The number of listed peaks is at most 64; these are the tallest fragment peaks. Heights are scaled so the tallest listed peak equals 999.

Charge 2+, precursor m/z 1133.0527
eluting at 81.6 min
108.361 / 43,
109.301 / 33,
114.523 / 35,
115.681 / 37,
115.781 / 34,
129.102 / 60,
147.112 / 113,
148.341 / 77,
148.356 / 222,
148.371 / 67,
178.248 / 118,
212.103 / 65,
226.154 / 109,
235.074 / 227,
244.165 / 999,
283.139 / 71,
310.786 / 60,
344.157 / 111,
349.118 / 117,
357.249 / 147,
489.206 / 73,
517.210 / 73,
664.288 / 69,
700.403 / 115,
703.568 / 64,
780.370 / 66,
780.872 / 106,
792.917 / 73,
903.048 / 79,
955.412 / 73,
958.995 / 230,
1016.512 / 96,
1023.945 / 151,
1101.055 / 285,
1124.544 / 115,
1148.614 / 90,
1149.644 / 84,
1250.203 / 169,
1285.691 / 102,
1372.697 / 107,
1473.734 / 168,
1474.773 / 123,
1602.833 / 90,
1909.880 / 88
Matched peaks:
y1: 147.112
y2: 244.165
y3: 357.249
y7: 700.403
y11: 1148.614
y12: 1285.691
y18++: 958.995
b2: 235.074
b3: 349.118
b5: 517.210
y1-H2O: 129.102
y2-H2O: 226.154
prec-CH4SO++: 1101.055
prec-NH3++: 1124.544
internal NP: 212.103
internal NPA: 283.139
internal GSQA: 344.157
ID: SM[+15.9949]NPAFQTSHTFSIGSQALPK, confident
PTMs: oxidation on M2
Molecular formula: C99H153N27O32S
Error: +0.6 ppm
Matched intensity: 56%
Cleavages seen: 9 of 20
Neutral mass: 2264.091 Da
Termini: one end was not made by the enzyme
Order not fixed by the main ion series: S1-M2, P4-A5, F6-S9, T11-I14, G15-A18

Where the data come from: Recorded for this sample: organism: Saccharomyces cerevisiae. Digestion was done with trypsin. Fragmentation: HCD.